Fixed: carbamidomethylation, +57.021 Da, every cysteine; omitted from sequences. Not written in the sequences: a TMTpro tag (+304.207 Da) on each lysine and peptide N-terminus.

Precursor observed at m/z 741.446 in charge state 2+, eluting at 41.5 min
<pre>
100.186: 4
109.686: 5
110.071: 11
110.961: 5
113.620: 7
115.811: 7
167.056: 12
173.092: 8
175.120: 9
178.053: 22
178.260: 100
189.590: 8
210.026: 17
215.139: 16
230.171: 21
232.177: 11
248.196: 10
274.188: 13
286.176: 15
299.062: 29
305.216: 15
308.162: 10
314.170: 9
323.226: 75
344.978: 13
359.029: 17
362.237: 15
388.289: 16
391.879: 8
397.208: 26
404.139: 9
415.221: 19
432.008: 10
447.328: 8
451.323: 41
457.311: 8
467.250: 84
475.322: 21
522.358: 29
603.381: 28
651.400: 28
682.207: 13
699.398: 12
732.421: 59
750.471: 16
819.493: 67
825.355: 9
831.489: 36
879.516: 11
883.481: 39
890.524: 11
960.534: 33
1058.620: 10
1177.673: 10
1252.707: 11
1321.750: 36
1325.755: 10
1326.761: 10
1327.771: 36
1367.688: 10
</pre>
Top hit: GLQEVEAK
Reliability: 99%
Calculated monoisotopic mass: 1480.8746 Da | Protein: Obscurin (Obscn, A2AAJ9) | Position in protein: 2515-2522 | Species: Mus musculus | Measured neutral mass: 1480.877 Da | Order not fixed by the main ion series: none
Fragment matches: {"305.216": "tag ion", "362.237": "b1", "447.328": "a2", "451.323": "y1", "457.311": "b2-H2O", "475.322": "b2", "522.358": "y2", "603.381": "b3", "651.400": "y3", "732.421": "b4", "750.471": "y4", "831.489": "b5", "879.516": "y5", "960.534": "b6"}

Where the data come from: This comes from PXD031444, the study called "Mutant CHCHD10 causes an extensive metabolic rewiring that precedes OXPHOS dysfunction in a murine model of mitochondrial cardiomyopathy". In terms of species, the sample is from Mus musculus. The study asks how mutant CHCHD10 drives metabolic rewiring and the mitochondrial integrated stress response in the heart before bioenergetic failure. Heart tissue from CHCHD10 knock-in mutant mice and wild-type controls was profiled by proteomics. The sample: material: heart. Proteolysis: trypsin. Tandem mass spectra were obtained on Orbitrap Fusion Lumos by means of HCD fragmentation.